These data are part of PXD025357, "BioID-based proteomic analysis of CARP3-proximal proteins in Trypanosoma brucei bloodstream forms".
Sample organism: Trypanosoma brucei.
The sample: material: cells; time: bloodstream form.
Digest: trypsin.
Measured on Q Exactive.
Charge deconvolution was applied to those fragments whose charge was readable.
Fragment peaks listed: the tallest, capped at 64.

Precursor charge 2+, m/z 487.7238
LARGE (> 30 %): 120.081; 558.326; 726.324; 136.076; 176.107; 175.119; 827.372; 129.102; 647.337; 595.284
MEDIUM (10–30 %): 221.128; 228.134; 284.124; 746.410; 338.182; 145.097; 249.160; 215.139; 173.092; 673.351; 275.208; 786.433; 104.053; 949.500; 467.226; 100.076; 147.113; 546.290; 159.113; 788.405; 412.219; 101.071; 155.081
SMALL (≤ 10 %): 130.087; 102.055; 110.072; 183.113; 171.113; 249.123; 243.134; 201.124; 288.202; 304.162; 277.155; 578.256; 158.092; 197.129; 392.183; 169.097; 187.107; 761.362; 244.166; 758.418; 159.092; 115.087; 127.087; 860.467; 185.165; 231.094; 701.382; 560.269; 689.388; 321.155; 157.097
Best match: FTMQEYR [high]
Modifications: none
Monoisotopic mass: 973.4328 Da
Intensity explained: 41%
Cleavages seen: 6 of 6
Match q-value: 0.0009
Source protein: Mitogen-activated protein kinase (Tb10.70.2070, Q38B88)
Neutral mass: 973.433 Da
What each peak is:
101.071 immonium Q
102.055 immonium E
104.053 immonium M
120.081 immonium F
136.076 immonium Y
158.092 y1-NH3
175.119 y1
221.128 a2
249.123 b2
321.155 y2-NH3
338.182 y2
467.226 y3
578.256 y4-NH3
595.284 y4
726.324 y5
827.372 y6